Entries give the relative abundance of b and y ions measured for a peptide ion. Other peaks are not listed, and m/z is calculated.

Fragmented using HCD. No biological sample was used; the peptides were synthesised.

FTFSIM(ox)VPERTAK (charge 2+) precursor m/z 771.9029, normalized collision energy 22
147.113	16	y1
218.150	5	y2
249.123	11	b2
319.198	3	y3
396.192	5	b3
475.299	16	y4
483.224	11	b4
530.795	5	y9(2+)
574.311	24	y10(2+)
596.308	5	b5
647.845	66	y11(2+)
663.332	5	b11(2+)
698.369	16	y12(2+)
698.850	18	b12(2+)
701.394	100	y6
743.343	13	b6
800.462	26	y7
842.412	16	b7
947.498	50	y8
1060.582	11	y9
1068.507	5	b9
1147.614	16	y10
1294.682	8	y11
1325.656	5	b11
1396.693	16	b12

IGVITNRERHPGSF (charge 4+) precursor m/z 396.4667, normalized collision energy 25
166.086	28	y1
171.113	5	b2
253.118	7	y2
270.181	2	b3
407.193	12	y4
438.562	10	y11(3+)
442.253	1	b8(2+)
444.249	2	b12(3+)
471.585	8	y12(3+)
473.260	3	b13(3+)
490.592	38	y13(3+)
550.273	3	y9(2+)
588.833	2	b10(2+)
600.797	44	y10(2+)
657.339	100	y11(2+)

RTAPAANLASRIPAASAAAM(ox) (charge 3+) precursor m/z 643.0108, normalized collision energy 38
166.053	100	y1
237.090	56	y2
258.156	1	b2
284.664	2	b6(2+)
308.127	9	y3
329.193	4	b3
341.685	3	b7(2+)
379.165	2	y4
398.227	6	b8(2+)
433.746	3	b9(2+)
497.283	5	b5
555.312	22	b11(2+)
568.320	7	b6
611.854	8	b12(2+)
682.363	16	b7
695.899	10	b14(2+)
731.418	15	b15(2+)
774.934	26	b16(2+)
795.447	5	b8
810.452	35	b17(2+)
845.971	36	b18(2+)
866.484	3	b9
881.490	13	b19(2+)
953.516	2	b10

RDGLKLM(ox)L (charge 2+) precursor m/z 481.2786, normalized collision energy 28
132.102	11	y1
272.135	9	b2
279.137	69	y2
285.672	3	b5(2+)
329.157	3	b3
342.214	26	b6(2+)
392.221	17	y3
415.731	83	b7(2+)
442.241	26	b4
520.316	9	y4
570.336	97	b5
683.420	100	b6
805.449	6	y7

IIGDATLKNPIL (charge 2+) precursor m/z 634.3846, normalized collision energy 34
132.102	8	y1
227.175	100	b2
245.186	16	y2
284.197	12	b3
342.239	31	y3
399.224	16	b4
406.747	2	b8(2+)
456.282	18	y4
463.769	10	b9(2+)
470.261	3	b5
512.295	11	b10(2+)
568.837	2	b11(2+)
571.309	11	b6
577.843	3	y11(2+)
584.377	23	y5
684.393	7	b7
697.461	8	y6
798.508	5	y7
812.488	14	b8
869.545	6	y8
926.531	58	b9
984.572	2	y9
1023.583	7	b10
1041.594	24	y10
1136.667	2	b11
1154.678	3	y11

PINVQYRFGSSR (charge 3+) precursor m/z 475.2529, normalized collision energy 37
136.073	5	immonium Y
175.119	15	y1
211.144	9	b2
262.151	2	y2
325.187	6	b3
349.183	2	y3
355.191	2	y6(2+)
406.204	8	y4
436.722	5	y7(2+)
500.752	8	y8(2+)
550.286	16	y9(2+)
553.273	16	y5
607.307	100	y10(2+)
663.849	66	y11(2+)

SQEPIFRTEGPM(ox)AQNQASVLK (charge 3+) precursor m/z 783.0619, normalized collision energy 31
147.113	13	y1
216.098	100	b2
260.197	18	y2
345.140	28	b3
359.265	7	y3
442.193	3	b4
446.297	13	y4
517.334	9	y5
601.814	7	y11(2+)
630.324	2	y12(2+)
645.393	6	y6
759.436	15	y7
823.420	7	y15(2+)
858.447	2	b7
887.495	7	y8
896.954	10	y16(2+)
953.496	8	y17(2+)
958.532	13	y9
1002.023	60	y18(2+)
1066.544	18	y19(2+)
1088.537	8	b9
1145.559	6	b10
1202.620	3	y11
1259.641	3	y12

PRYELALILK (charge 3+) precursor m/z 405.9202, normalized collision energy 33
147.113	46	y1
209.116	3	b3(2+)
243.686	2	y4(2+)
254.161	33	b2
260.197	71	y2
273.637	34	b4(2+)
330.179	9	b5(2+)
365.698	3	b6(2+)
373.281	29	y3
417.224	9	b3
486.365	24	y4
546.267	100	b4
557.402	21	y5
559.850	1	y9(2+)
659.351	29	b5
670.486	3	y6
730.388	28	b6
843.472	12	b7
956.556	2	b8

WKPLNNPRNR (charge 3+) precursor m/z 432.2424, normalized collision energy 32
175.119	2	y1
385.704	2	y6(2+)
442.246	3	y7(2+)
490.773	100	y8(2+)
554.820	5	y9(2+)